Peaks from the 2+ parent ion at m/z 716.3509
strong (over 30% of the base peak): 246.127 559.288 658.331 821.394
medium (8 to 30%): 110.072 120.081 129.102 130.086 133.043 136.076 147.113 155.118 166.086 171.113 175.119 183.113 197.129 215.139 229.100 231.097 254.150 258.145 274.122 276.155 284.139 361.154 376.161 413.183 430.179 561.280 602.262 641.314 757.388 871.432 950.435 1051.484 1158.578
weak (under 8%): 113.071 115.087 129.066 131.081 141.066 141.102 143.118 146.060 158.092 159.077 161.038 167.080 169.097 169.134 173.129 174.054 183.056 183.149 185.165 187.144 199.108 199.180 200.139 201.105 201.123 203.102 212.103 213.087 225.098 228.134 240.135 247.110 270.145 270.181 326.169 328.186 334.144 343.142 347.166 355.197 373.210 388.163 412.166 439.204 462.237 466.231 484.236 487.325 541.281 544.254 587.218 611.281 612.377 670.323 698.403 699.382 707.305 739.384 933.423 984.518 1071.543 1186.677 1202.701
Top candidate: C[Carbamidomethyl]LSSINPTPWEK (0.99)
Modifications: carbamidomethylation on C1
Molecular formula: C63H98N16O20S
Matched intensity: 39%
Order not shown by the fragments: C1-L2, P7-T8
Marked peaks: 129.10 = y1-H2O+, 130.09 = y1-NH3+, 133.04 = a1+, 147.11 = y1+, 246.13 = a2+, 258.15 = y2-H2O+, 274.12 = b2+, 276.16 = y2+, 343.14 = b3-H2O+, 361.15 = b3+, 413.18 = internal PWE, 430.18 = b4-H2O+, 462.24 = y3+, 541.28 = y4-H2O+, 559.29 = y4+, 611.28 = internal PTPWE, 739.38 = y6-H2O+, 757.39 = y6+, 871.43 = y7+, 984.52 = y8+, 1071.54 = y9+, 1158.58 = y10+

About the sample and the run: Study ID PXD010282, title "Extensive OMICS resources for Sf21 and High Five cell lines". The study covers Spodoptera frugiperda and Trichoplusia ni. Sample conditions: strain: Sf21; material: cells; extract: tryptic peptides, high pH reversed-phase prefractionated; method: MaxQuant Andromeda peak list, HCD FTMS. The protease used was trypsin. The software merged each recognised isotope cluster into one peak at charge 1.